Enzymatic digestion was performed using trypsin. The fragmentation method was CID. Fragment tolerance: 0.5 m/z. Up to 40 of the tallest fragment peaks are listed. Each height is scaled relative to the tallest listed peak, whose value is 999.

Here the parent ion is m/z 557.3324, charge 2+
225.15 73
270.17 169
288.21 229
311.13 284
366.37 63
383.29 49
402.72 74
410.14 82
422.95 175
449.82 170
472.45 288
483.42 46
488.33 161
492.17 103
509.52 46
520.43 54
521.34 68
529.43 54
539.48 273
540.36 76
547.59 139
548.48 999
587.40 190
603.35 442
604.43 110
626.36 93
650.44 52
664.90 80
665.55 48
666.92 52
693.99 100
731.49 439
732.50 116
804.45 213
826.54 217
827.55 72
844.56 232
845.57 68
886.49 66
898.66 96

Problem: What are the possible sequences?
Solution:
  GLVIKDAELR	firm

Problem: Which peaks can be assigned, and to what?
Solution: 548.48 precursor-18^2, 603.35 y5, 731.49 y6, 472.45 y8^2, 844.56 y7, 288.21 y2, 826.54 b8, 422.95 y7^2, 270.17 b3, 488.33 y4, 732.50 y6 13C, 604.43 y5 13C, 626.36 b6, 845.57 y7 13C, 383.29 b4, 483.42 a5

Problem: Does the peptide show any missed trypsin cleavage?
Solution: 1 left uncut: after K5.

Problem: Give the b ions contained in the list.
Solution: b3, b4, b6 and b8.

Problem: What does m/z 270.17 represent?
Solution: For m/z 270.17, the assignment is b3: the first 3 residues (GLV), charge 1+.